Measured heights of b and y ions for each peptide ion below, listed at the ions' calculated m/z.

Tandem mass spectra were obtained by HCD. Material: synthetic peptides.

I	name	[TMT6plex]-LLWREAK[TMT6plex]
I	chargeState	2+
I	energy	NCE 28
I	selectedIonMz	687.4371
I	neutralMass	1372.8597
#M/Z	relative abundance	Annotation
1031.620	46	y6
998.598	21	b6
927.561	31	b5
918.536	30	y5
798.519	23	b4
732.457	18	y4
642.418	39	b3
576.355	62	y3
516.314	22	y6++
499.803	14	b6++
459.772	20	y5++
456.338	84	b2
447.313	66	y2
376.276	65	y1
343.254	100	b1

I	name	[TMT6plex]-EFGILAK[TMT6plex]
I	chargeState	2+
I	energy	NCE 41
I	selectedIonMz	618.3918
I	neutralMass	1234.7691
#M/Z	relative abundance	Annotation
877.571	39	y6
860.508	32	b6
789.471	56	b5
730.502	38	y5
676.387	84	b4
673.481	14	y4
563.303	96	b3
560.397	66	y3
506.281	30	b2
447.313	71	y2
376.276	80	y1
359.213	100	b1

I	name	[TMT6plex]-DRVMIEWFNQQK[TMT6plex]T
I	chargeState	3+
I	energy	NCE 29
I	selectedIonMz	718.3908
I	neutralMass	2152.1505
#M/Z	relative abundance	Annotation
1420.724	5	b9
1309.674	9	y8
1306.682	13	b8
1180.631	12	y7
1159.613	15	b7
994.552	18	y6
973.534	32	b6
904.988	13	y12++
847.484	72	y5
844.491	8	b5
838.924	40	b11++
774.895	57	b10++
733.441	52	y4
710.866	100	b9++
653.844	75	b8++
605.382	75	y3
580.310	89	b7++
487.271	98	b6++
477.323	78	y2
424.245	11	y5++
422.749	9	b5++
367.224	8	y4++
366.207	8	b4++
345.197	16	b1
251.153	5	b2++
120.066	3	y1

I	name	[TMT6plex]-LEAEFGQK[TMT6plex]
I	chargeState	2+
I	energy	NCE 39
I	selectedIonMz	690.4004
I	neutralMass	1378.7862
#M/Z	relative abundance	Annotation
1037.547	14	y7
1004.525	8	b7
908.504	15	y6
876.466	15	b6
837.467	13	y5
819.445	23	b5
708.424	34	y4
672.377	78	b4
561.356	43	y3
543.334	46	b3
504.334	14	y2
472.297	100	b2
376.276	50	y1
343.254	62	b1

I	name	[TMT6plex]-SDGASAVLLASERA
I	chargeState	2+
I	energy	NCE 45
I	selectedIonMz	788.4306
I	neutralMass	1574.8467
#M/Z	relative abundance	Annotation
1144.632	22	y12
930.509	27	b8
817.425	64	b7
718.357	100	b6
647.320	44	b5
646.352	7	y6
560.288	21	b4
533.268	9	y5
489.251	15	b3
462.231	12	y4
432.229	47	b2
317.202	20	b1
246.156	29	y2

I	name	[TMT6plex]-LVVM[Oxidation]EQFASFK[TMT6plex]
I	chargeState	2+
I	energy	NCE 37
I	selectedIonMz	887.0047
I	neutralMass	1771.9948
#M/Z	relative abundance	Annotation
1430.755	2	y10
1331.687	2	y9
1250.665	1	b9
1232.618	2	y8
1163.633	2	b8
1092.596	2	b7
1085.583	12	y7
956.540	14	y6
945.528	4	b6
828.482	22	y5
817.469	4	b5
688.427	5	b4
681.413	28	y4
610.376	40	y3
541.391	48	b3
523.344	27	y2
442.323	93	b2
376.276	49	y1
343.254	100	b1

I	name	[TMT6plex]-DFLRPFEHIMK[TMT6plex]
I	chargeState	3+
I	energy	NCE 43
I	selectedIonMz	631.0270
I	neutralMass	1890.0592
#M/Z	relative abundance	Annotation
1271.673	8	b8
1134.615	8	b7
1130.623	11	y7
1033.570	4	y6
886.502	6	y5
773.942	19	y10++
761.451	4	b4
757.459	18	y4
692.882	18	b9++
636.340	43	b8++
620.400	51	y3
605.350	22	b3
567.811	23	b7++
565.815	9	y7++
507.316	100	y2
492.266	35	b2
381.229	6	b4++
379.233	7	y4++
376.276	67	y1
345.197	38	b1